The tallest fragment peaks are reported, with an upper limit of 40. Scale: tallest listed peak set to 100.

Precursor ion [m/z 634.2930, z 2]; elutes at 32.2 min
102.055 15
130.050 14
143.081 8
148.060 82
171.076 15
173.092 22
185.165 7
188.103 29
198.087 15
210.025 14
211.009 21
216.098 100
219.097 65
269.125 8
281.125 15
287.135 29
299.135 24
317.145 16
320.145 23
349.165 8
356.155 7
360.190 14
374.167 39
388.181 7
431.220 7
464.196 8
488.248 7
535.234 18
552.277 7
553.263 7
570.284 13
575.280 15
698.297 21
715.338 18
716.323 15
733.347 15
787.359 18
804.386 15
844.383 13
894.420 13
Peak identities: {"y(1) +E": 148.060, "y(2) +A": 219.097, "y(3) +T": 320.145, "y(5) +GS": 464.196, "y(6) +A": 535.234, "y(7) +Y": 698.297, "y(9) +PV": 894.420, "b(2) +NT": 216.098, "b(3) +A": 287.135, "b(4) +S": 374.167, "b(6) +PV": 570.284, "b(7) +Y": 733.347, "b(8) +A": 804.386, "y(1)-18": 130.050, "b(2)-18": 198.087, "b(3)-18": 269.125, "b(4)-18": 356.155, "b(6)-18": 552.277, "b(6)-17": 553.263, "b(7)-18": 715.338, "b(7)-17": 716.323, "b(8)-17": 787.359, "b(9)-17": 844.383, "a(2)": 188.103, "int(TA)": 173.092, "int(AGST)": 317.145, "int(PVY)": 360.190, "int(PVYAG)": 488.248, "int(PVYAGS)": 575.280, "immonium E": 102.055}
Putative peptide: NTASPVYAGSTAE
Confidence: 99%
Other contenders: nothing close
Molecular formula: C53H82N14O22
Bond coverage: 9 of 12
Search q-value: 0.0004
Protein: Phycobilisome 32.1 kDa linker polypeptide, phycocyanin-associated, rod 2 (cpcC2, P73204)
Location: 197-209
Species: Synechocystis sp.
Neutral mass: 1266.571 Da
Stretches of unproven order: N1-T2, P5-V6, G9-S10

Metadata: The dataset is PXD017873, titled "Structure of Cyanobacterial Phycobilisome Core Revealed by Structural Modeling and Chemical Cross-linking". The sample under study is from Synechocystis sp. PCC 6803 substr. GT-S. Experimental condition: treatment: BS3 chemical cross-linking. Digestion enzyme: trypsin. The instrument was Q Exactive HF.